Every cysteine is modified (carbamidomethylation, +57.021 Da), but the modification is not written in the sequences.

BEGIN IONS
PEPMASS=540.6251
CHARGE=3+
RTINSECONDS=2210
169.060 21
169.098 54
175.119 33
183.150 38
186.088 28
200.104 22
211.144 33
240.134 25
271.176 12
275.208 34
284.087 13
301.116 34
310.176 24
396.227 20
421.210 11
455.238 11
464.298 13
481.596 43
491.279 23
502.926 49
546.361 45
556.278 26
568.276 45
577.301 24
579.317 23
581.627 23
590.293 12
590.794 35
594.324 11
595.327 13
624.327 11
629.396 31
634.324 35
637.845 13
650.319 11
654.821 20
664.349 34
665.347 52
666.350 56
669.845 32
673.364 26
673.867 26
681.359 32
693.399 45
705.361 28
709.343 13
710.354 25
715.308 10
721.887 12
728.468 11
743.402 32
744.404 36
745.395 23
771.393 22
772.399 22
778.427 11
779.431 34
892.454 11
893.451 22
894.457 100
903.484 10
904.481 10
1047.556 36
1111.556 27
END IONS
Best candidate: LPAAGVGDM(+15.99)VM(+15.99)ATVKK 90%
PTMs: oxidation on M9 and oxidation on M11; Theoretical neutral mass: 1618.8423 Da; Precursor mass error: +6.9 ppm; Explained intensity: 37%; Bond coverage: 9 of 15; From protein: Large ribosomal subunit protein uL14 (Rpl23, P62830); Location: 52-67; Taxon: Mus musculus; Residues whose order the peaks leave open: G5-V6, G7-D8, M9-V10, A12-V14
Explained peaks:
  275.208 y2
  546.361 y5
  693.399 y6
  1111.556 y10
  556.278 y10^2+
  634.324 y12^2+
  669.845 y13^2+
  705.361 y14^2+
  502.926 y15^3+
  211.144 b2
  681.359 b8
  629.396 y6-CH4SO
  728.468 y7-CH4SO
  1047.556 y10-CH4SO
  637.845 y13-CH4SO^2+
  673.364 y14-CH4SO^2+
  183.150 a2
  200.104 AAG internal
  240.134 PAA internal
  396.227 PAAGV internal
  673.867 y14-CH4SO^2+ iso1

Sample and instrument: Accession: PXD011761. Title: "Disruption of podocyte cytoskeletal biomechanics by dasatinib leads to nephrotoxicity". The sample derives from Mus musculus. The study asks how the kinase inhibitor dasatinib injures kidney podocytes and causes glomerular toxicity. Differentiated, conditionally immortalized mouse podocytes were treated for 1 h with 2 µM dasatinib or DMSO vehicle (3 replicates each). Tyrosine-phosphorylated proteins were enriched and quantified by label-free spectral counting. Experimental condition: strain: conditionally immortalized mouse podocyte line; material: differentiated podocytes (cultured cells); treatment: dasatinib; dose: 2 µM; time: 1 h treatment; extract: phosphotyrosine immunoprecipitation, in-gel trypsin digest. Protease for the digest: trypsin. For these measurements the instrument was Q Exactive.